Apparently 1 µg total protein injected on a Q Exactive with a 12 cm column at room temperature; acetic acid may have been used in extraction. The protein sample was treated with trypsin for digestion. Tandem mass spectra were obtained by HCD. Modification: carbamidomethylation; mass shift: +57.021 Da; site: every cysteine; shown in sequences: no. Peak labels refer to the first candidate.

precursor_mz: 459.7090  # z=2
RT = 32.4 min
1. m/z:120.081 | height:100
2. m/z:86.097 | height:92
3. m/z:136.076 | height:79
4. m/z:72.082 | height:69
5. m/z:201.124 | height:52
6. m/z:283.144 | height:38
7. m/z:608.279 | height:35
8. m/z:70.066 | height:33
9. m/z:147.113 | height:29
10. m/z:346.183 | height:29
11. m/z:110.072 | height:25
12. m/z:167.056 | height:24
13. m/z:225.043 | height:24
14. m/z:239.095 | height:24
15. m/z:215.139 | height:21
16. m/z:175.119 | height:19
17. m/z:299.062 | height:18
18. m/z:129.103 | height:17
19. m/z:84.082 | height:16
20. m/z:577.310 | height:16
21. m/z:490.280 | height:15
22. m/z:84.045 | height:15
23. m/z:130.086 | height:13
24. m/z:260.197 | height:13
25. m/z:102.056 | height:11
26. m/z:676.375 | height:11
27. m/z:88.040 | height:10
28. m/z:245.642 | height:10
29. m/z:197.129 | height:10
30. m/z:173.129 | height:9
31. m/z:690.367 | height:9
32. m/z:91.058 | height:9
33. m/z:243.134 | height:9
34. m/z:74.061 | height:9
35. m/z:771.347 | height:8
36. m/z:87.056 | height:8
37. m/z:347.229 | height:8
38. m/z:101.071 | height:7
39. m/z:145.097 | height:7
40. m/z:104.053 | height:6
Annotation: 175.119 -> y1 +R; 346.183 -> y3 +GN; 608.279 -> y5 +FD; 771.347 -> y6 +Y; 283.144 -> a2; 87.056 -> imm. N; 88.040 -> imm. D; 120.081 -> imm. F; 136.076 -> imm. Y
Assignment: FYFDGNR
Conf.: fairly confident
Close rivals: nothing close
Chemical formula: C43H55N11O12
Mass error: +0.3 ppm
Explained intensity: 34%
Bonds covered: 4 of 6
Neutral mass: 917.403 Da
Order not shown by the fragments: F3-D4, G5-N6